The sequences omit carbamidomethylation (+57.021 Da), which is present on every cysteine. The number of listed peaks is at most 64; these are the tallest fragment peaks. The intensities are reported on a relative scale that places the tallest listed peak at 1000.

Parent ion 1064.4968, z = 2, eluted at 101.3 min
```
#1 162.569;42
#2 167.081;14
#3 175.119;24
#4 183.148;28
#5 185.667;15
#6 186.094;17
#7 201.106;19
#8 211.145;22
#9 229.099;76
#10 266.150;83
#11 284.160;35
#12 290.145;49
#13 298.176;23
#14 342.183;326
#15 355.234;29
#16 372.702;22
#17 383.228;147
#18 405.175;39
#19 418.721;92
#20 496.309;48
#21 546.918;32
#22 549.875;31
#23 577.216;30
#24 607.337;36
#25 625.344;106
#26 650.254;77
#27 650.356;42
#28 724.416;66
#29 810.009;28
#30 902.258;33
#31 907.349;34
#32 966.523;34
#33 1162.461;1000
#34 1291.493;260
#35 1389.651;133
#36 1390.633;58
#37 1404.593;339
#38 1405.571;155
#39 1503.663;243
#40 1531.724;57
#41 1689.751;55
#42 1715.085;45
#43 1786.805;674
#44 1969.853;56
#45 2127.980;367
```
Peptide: MPIPSVVIEPASSNEGDDDR [99%]
PTMs: none
Molecular formula: C88H142N24O35S
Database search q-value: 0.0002
Order not fixed by the main ion series: M1-P2, S5-V6, P10-S12, S13-E15, G16-D17
Peak assignments: y1 at 175.12, internal PI-CO at 183.15, a2 at 201.11, internal PI at 211.15, b2 at 229.10, internal PSV-H2O at 266.15, internal PSV at 284.16, y2 at 290.15, internal IPS at 298.18, b3 at 342.18, internal PSVV at 383.23, y3 at 405.18, internal PSVVI at 496.31, y5 at 577.22, b6-H2O at 607.34, b6 at 625.34, b7 at 724.42, y8 at 907.35, b9 at 966.52, y11 at 1162.46, y12 at 1291.49, y13 at 1404.59, y14 at 1503.66, y16 at 1689.75, y17 at 1786.81, precursor at 2127.98

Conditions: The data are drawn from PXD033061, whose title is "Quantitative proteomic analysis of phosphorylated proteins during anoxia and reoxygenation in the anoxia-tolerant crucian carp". Organism(s): Carassius carassius. Enzyme: trypsin. The peptides were measured on Q Exactive.